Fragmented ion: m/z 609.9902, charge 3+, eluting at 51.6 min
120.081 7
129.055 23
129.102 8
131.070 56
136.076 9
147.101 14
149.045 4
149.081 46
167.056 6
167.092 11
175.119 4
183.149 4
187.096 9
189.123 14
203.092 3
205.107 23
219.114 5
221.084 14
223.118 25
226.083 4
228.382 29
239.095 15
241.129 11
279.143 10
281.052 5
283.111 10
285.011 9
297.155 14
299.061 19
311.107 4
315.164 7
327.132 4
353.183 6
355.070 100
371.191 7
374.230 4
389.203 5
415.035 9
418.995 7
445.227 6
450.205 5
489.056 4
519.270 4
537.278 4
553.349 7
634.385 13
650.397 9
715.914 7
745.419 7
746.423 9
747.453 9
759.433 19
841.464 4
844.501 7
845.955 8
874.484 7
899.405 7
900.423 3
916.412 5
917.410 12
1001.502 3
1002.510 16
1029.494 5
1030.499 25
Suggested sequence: M[Oxidation]YSYPARVPPPPPIAR
Estimated probability: 90%
Could also be: none close
PTMs: oxidation on M1
Chemical formula: C85H130N22O21S
Monoisotopic mass: 1826.9502 Da
Share of listed intensity explained: 13%
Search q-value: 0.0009
Neutral mass: 1826.949 Da
Order not shown by the fragments: M1-Y2, P5-V8, P12-A15
Annotated peaks:
120.081 7 ?
129.055 23 ?
129.102 8 ?
131.070 56 ?
136.076 9 imm(Y)
147.101 14 ?
149.045 4 ?
149.081 46 ?
167.056 6 ?
167.092 11 ?
175.119 4 y1
183.149 4 ?
187.096 9 ?
189.123 14 ?
203.092 3 ?
205.107 23 ?
219.114 5 ?
221.084 14 ?
223.118 25 ?
226.083 4 ?
228.382 29 ?
239.095 15 ?
241.129 11 ?
279.143 10 ?
281.052 5 ?
283.111 10 a2
285.011 9 ?
297.155 14 ?
299.061 19 ?
311.107 4 b2
315.164 7 ?
327.132 4 ?
353.183 6 ?
355.070 100 ?
371.191 7 ?
374.230 4 y7 2+
389.203 5 ?
415.035 9 ?
418.995 7 ?
445.227 6 ?
450.205 5 ?
489.056 4 ?
519.270 4 ?
537.278 4 ?
553.349 7 y5
634.385 13 y12 2+
650.397 9 y6
715.914 7 y13 2+
745.419 7 ?
746.423 9 ?
747.453 9 y7
759.433 19 y14 2+
841.464 4 ?
844.501 7 y8
845.955 8 ?
874.484 7 ?
899.405 7 ?
900.423 3 ?
916.412 5 ?
917.410 12 ?
1001.502 3 ?
1002.510 16 ?
1029.494 5 ?
1030.499 25 ?

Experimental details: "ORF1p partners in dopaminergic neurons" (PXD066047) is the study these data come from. The study's record names Homo sapiens and Mus musculus. Recorded for this sample: material: differentiated dopaminergic neurons. The protein sample was treated with trypsin for digestion. Fragmentation: HCD; instrument: Orbitrap Exploris 480.